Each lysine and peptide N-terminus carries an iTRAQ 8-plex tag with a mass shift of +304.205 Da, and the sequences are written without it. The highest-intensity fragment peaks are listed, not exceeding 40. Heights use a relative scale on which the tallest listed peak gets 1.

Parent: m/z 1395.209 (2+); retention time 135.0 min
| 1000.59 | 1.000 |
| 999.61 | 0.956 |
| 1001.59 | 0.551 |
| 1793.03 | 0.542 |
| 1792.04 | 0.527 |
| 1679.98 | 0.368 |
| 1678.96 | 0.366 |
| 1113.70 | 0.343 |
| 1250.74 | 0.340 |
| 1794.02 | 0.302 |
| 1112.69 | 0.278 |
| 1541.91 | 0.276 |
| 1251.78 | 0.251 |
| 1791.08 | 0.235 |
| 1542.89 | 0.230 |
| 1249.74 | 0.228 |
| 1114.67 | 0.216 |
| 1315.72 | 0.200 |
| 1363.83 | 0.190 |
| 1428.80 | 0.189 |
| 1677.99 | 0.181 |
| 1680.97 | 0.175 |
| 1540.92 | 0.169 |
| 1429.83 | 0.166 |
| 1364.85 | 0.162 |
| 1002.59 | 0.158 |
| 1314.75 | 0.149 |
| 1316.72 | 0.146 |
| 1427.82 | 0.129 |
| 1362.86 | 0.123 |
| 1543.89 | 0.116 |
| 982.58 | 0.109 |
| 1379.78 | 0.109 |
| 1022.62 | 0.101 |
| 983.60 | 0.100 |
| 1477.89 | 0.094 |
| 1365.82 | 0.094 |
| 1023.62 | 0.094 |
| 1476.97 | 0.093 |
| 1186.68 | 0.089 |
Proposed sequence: EQQNAFYEILHLPNLNEEQR 90%
Modifications: only the fixed ones
Monoisotopic mass: 2788.4087 Da
Matched intensity: 26%
Cleavages seen: 6 of 19
Source protein: Immunoglobulin G-binding protein A (spa, P38507)
Taxon: Staphylococcus aureus
Neutral mass: 2788.403 Da
Order not shown by the fragments: E1-F6, Y7-E8, P13-R20
Assigned peaks: 999.61 y8+; 1112.69 y9+; 1791.08 b12+; 1249.74 y10+; 1677.99 b11+; 1540.92 b10+; 1314.75 b8+; 1427.82 b9+; 1362.86 y11+; 982.58 y8-NH3+; 1022.62 b6+

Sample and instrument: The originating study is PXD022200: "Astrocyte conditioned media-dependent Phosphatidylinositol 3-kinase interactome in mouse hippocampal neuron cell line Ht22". The sample was taken from Mus musculus. The study asks which proteins bind neuronal PI3K in response to astrocyte-secreted signals. Recorded for this sample: strain: Ht22; material: cells; extract: PI3K p85 immunoprecipitate; mixed channels: astrocyte conditioned media x3, cell-free media x3, blocking-peptide negative control. Digestion was done with trypsin. Run on Orbitrap Fusion, fragmented with CID. Fragment m/z values are accurate only to about 0.5.